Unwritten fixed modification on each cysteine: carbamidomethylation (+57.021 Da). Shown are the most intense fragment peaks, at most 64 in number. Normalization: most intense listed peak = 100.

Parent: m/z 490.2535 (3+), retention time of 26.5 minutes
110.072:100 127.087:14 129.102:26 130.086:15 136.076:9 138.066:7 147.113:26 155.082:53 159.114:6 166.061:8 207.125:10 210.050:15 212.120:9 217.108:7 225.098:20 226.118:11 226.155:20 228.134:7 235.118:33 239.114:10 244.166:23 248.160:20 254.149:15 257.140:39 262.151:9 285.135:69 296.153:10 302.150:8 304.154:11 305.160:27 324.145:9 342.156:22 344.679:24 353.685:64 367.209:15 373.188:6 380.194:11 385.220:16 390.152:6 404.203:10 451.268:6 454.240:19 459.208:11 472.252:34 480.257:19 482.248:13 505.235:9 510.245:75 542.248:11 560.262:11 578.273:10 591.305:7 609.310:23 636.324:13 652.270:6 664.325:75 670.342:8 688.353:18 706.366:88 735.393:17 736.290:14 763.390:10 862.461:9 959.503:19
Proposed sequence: HFGPAPGVPHSHTK
Assignment confidence: 99%
Mods: none; Monoisotopic mass: 1467.7371 Da; Explained intensity: 83%; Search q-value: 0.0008; Taxon: Caenorhabditis elegans; Stretches of unproven order: H1-F2, P4-A5
Assigned peaks: 147.113 y1 +K, 248.160 y2 +T, 385.220 y3 +H, 472.252 y4 +S, 609.310 y5 +H, 305.160 y5++, 706.366 y6 +P, 353.685 y6++, 862.461 y8 +GV, 959.503 y9 +P, 480.257 y9++, 285.135 b2 +HF, 342.156 b3 +G, 510.245 b5 +PA, 304.154 b6++ +P, 664.325 b7 +G, 763.390 b8 +V, 129.102 y1-H2O, 130.086 y1-NH3, 367.209 y3-H2O, 454.240 y4-H2O, 591.305 y5-H2O, 296.153 y5-H2O++, 688.353 y6-H2O, 344.679 y6-H2O++, 324.145 b3-H2O, 373.188 b8-H2O++, 257.140 a2, 636.324 a7, 735.393 a8, 127.087 int(GP-CO), 155.082 int(GP), 207.125 int(PH-CO), 225.098 int(HS), 226.118 int(GPA), 235.118 int(PH), 239.114 int(HT), 254.149 int(PGV), 302.150 int(FGP), 459.208 int(PHSH), 560.262 int(PHSHT), 110.072 immonium H

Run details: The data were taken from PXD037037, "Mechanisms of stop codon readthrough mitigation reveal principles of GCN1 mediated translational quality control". Species listed for the study: Caenorhabditis elegans and Homo sapiens. The protease here was trypsin. The instrument in this experiment was Q Exactive HF; ions were fragmented by HCD.